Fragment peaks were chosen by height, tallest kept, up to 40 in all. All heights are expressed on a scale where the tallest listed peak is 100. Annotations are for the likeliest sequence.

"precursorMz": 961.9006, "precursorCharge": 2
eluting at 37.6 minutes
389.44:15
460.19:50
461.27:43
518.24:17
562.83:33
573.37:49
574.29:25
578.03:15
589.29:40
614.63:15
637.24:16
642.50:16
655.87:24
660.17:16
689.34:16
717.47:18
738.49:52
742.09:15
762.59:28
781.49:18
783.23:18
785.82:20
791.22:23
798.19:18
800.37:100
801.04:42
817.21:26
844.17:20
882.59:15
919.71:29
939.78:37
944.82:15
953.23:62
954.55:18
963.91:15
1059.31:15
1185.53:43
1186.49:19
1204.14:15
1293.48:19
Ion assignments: y5 (518.24), y7 (738.49), y10(2+) (562.83), y12(2+) (655.87), y15(2+) (800.37), b11 (1185.53), y12-NH3 (1293.48), precursor-H2O(2+) (953.23), b11 M+1 (1186.49)
Suggested sequence: [Gln->pyro-Glu]-QPDGTMGERDDGYTAGNR [0.90]
PTMs: cyclisation to pyroglutamate on the N-terminus; Chemical formula: C76H115N25O32S; Matched intensity: 34%; Bonds covered: 5 of 17; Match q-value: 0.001

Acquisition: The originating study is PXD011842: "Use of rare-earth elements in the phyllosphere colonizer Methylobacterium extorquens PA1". The sample is from Methylorubrum extorquens PA1. The enzyme used for digestion was trypsin. MS instrument: Orbitrap Fusion | fragmentation: HCD. The fragment scans are low resolution (about ±0.5 m/z).